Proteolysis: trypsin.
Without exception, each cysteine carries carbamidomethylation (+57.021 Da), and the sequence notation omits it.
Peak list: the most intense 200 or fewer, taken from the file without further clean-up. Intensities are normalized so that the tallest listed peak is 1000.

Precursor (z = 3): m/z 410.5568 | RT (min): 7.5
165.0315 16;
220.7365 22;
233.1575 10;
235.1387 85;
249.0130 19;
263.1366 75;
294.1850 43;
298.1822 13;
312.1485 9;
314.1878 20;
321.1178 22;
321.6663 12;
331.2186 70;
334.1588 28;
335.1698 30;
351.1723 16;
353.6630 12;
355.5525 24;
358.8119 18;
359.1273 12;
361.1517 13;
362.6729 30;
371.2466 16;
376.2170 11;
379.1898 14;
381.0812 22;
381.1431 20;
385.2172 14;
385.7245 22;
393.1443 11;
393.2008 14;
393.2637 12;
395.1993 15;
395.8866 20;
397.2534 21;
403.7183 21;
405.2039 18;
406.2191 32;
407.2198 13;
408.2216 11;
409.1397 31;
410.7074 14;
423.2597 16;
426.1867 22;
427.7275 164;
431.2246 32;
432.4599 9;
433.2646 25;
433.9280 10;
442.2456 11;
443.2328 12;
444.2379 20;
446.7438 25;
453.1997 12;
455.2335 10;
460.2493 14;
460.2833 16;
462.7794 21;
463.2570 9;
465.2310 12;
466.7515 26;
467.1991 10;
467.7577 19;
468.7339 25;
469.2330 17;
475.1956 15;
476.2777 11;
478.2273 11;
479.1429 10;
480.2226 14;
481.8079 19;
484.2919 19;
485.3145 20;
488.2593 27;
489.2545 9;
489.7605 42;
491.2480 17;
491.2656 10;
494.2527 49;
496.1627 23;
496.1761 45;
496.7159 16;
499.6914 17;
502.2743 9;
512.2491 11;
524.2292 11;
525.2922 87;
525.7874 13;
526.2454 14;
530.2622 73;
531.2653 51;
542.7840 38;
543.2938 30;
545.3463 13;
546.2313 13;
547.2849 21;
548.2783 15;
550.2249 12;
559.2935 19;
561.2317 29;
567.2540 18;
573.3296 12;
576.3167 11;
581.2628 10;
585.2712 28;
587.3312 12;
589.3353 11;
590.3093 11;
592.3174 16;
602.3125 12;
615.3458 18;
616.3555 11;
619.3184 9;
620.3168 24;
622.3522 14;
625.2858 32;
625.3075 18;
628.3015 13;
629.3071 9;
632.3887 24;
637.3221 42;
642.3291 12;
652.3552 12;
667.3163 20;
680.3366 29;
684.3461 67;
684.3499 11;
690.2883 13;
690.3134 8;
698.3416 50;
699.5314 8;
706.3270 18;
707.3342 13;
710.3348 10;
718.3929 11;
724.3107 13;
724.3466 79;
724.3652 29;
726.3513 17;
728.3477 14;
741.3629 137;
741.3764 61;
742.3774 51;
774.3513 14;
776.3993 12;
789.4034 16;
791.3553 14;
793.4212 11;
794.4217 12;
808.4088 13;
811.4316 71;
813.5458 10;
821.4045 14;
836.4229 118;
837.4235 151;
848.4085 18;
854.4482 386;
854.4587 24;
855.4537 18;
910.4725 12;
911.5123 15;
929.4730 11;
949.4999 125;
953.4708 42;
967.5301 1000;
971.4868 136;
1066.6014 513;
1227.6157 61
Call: YVIIGHSERR (prob. 50%); else YVILGHSERR (prob. 50%)
These differ only by I and L, which have the same mass.
Fragment ions, taking the likeliest candidate:
- 235.1387: a2
- 263.1366: b2
- 314.1878: y2-NH3
- 331.2186: y2
- 334.1588: y5-NH3^2+
- 362.6729: y6-NH3^2+
- 376.2170: b3
- 395.1993: int. IGHS
- 427.7275: y7^2+
- 442.2456: y3-H2O
- 443.2328: y3-NH3
- 460.2493: y3
- 525.2922: y9-NH3^2+
- 530.2622: y4-NH3
- 531.2653: y4-NH3 isotope
- 547.2849: y4
- 667.3163: y5-NH3
- 684.3461: y5
- 724.3466: y6-NH3
- 741.3764: y6
- 742.3774: y6 isotope
- 837.4235: y7-NH3
- 854.4587: y7
- 967.5301: y8
- 1066.6014: y9